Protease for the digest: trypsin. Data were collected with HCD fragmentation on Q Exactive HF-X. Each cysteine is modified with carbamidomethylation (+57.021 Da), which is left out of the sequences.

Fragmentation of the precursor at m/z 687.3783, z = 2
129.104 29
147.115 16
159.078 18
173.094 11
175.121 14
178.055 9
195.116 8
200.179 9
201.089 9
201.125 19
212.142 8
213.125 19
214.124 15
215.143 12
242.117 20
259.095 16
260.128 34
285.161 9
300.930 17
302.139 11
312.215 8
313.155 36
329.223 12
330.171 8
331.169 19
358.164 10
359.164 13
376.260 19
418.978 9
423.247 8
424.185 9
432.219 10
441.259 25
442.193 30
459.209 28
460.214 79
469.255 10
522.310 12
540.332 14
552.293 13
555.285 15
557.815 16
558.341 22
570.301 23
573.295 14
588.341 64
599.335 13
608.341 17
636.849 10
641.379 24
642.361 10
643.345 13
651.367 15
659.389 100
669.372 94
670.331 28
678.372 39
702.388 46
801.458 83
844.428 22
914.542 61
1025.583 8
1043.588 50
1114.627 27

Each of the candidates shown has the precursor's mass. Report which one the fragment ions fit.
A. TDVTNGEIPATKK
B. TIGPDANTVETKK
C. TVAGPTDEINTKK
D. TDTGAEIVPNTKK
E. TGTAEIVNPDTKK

Choose E, TGTAEIVNPDTKK.

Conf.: 99%
Fragment ions:
129.10 y1-H2O
147.12 y1
159.08 b2
173.09 int TA
201.09 int AE
214.12 int VN
242.12 b3-H2O
260.13 b3
302.14 int TAE
313.16 b4-H2O
331.17 b4
376.26 y3
460.21 b5
555.29 b6-H2O
557.82 y10²⁺
573.30 b6
588.34 y5
599.34 y11-H2O²⁺
608.34 y11²⁺
636.85 y12²⁺
678.37 parent-H2O²⁺
702.39 y6
801.46 y7
914.54 y8
1025.58 y9-H2O
1043.59 y9
1114.63 y10